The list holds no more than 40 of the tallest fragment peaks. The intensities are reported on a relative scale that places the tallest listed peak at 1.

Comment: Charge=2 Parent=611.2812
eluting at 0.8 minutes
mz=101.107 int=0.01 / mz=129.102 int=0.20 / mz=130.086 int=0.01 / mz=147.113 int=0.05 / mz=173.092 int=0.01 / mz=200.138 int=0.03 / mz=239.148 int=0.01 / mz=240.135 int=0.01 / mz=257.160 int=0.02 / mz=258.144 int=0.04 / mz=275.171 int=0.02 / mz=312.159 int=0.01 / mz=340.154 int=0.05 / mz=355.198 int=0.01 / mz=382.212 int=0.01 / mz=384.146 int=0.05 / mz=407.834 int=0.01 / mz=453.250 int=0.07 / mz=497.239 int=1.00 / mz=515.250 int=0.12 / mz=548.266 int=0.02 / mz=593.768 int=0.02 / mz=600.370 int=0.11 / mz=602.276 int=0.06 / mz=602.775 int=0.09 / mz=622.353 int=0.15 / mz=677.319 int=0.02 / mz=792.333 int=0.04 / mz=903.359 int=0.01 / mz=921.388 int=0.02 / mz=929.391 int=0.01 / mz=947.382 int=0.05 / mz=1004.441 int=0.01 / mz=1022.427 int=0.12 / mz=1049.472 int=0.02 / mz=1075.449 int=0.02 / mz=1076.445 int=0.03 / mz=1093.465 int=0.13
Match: KATEDEGSEQK (0.99)
PTMs: none; Formula: C48H80N14O23; Calculated monoisotopic mass: 1220.5521 Da; Precursor error: -3.5 ppm; Matched intensity: 37%; Backbone bonds with an ion: 8 of 10; From protein: Antithrombin-III (SERPINC1, P01008); Measured neutral mass: 1220.548 Da
Ion assignments:
- 101.107: a1
- 129.102: y1-H2O
- 130.086: y1-NH3
- 147.113: y1
- 200.138: b2
- 257.160: y2-H2O
- 258.144: y2-NH3
- 275.171: y2
- 548.266: y5
- 602.276: precursor-H2O++
- 602.775: precursor-NH3++
- 677.319: y6
- 792.333: y7
- 903.359: y8-H2O
- 921.388: y8
- 929.391: b9-H2O
- 947.382: b9
- 1022.427: y9
- 1075.449: b10
- 1076.445: y10-NH3
- 1093.465: y10

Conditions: The sample analysed here came from Homo sapiens. Digestion protease: trypsin. Fragmented using HCD.